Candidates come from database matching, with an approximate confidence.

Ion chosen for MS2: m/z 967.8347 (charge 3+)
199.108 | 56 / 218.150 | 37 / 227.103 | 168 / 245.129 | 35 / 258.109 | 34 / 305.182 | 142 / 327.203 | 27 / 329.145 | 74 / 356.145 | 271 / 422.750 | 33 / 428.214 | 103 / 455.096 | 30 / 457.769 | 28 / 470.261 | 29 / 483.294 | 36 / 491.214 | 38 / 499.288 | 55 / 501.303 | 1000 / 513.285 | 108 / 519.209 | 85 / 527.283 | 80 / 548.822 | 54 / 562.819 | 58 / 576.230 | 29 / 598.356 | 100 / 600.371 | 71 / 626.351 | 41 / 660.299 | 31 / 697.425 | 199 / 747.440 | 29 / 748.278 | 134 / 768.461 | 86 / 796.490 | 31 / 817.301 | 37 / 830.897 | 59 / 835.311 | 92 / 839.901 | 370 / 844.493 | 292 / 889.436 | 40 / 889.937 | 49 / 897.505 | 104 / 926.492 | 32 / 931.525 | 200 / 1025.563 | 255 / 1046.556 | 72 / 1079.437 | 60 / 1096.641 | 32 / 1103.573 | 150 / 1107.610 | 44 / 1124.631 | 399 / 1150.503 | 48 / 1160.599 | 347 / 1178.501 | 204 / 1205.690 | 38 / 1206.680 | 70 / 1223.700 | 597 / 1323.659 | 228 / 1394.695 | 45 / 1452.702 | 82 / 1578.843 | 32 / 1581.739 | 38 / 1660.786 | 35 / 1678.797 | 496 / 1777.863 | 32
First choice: VKQELVAEQVVPEEYGGDSPFVPVSAK
Probability: 99%
PTMs: none
Calculated monoisotopic mass: 2900.4808 Da
Mass error: +0.5 ppm
Intensity explained: 88%
Backbone bonds with an ion: 20 of 26
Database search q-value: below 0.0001
Organism: Cupriavidus necator
Labelled peaks:
mz,ion
501.30,y5
1223.70,b11
1678.80,y16
1124.63,b10
839.90,y16^2+
1160.60,y12
844.49,y8
356.15,PEE internal
1025.56,b9
1323.66,y13
931.53,y9
697.43,b6
227.10,PE internal
1103.57,y11
305.18,y3
513.29,b9^2+
897.51,b8
428.21,VAEQ internal
598.36,b5
768.46,b7
519.21,PEEY internal
1452.70,y14
329.15,AEQ internal
1046.56,y10
600.37,y6
1206.68,b11-17
830.90,y16-18^2+
562.82,b10^2+
199.11,PE-28 internal
499.29,KQEL internal
889.94,y17^2+ 13C
1107.61,b10-17
889.44,y17^2+
1581.74,y15
1205.69,b11-18
218.15,y2
483.29,y5-18
245.13,PF internal
1660.79,y16-18
258.11,QE internal
422.75,y8^2+
1578.84,b14
1777.86,y17
1096.64,a10
576.23,PEEYG internal
470.26,QELV internal
747.44,y7
327.20,QVV internal

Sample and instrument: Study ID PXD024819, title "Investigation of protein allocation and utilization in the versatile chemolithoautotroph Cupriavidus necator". The sample under study is from Cupriavidus necator H16. Bead-beating lysis in urea/TEAB, DTT reduction, chloroacetamide alkylation, Lys-C and trypsin digestion, SPE cleanup; nanoLC C18 (50 cm) 90 min gradient on Q Exactive HF, data-dependent top-8 acquisition, label-free. Recorded for this sample: strain: H16 (DSM 428); genome: GCA_000009285.2; material: whole cells; setting: chemostat steady state; medium: minimal medium, ammonium limitation (fructose carbon source); dilution rate: 0.20 per hour. Proteins were subjected to digestion with trypsin. The measurements used Q Exactive HF as the mass spectrometer and HCD for fragmentation.